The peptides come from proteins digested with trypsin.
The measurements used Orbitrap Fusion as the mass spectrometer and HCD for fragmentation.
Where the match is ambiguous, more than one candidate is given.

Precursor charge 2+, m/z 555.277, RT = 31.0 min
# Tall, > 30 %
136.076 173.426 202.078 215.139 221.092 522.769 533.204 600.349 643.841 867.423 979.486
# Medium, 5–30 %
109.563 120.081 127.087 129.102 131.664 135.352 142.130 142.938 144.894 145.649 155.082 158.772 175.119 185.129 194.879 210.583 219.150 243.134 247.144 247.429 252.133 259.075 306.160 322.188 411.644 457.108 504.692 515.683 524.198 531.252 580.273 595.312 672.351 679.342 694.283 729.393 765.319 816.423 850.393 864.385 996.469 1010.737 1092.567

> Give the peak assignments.
y1 +R 175.119
y2 +F 322.188
y4 +EE 580.273
y5 +V 679.342
y7 +ST 867.423
y8 +E 996.469
b2 +IE 243.134
y7-NH3 850.393
a2 215.139
immonium F 120.081

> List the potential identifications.
IESTVEEFR
Assignment confidence: high, 99%

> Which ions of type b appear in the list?
b2.

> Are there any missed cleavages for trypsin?
Missed sites: 0.

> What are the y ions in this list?
y1, y2, y4, y5, y7 and y8.

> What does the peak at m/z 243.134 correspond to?
That peak, m/z 243.134, is b2: the first 2 residues (IE), charge 1+.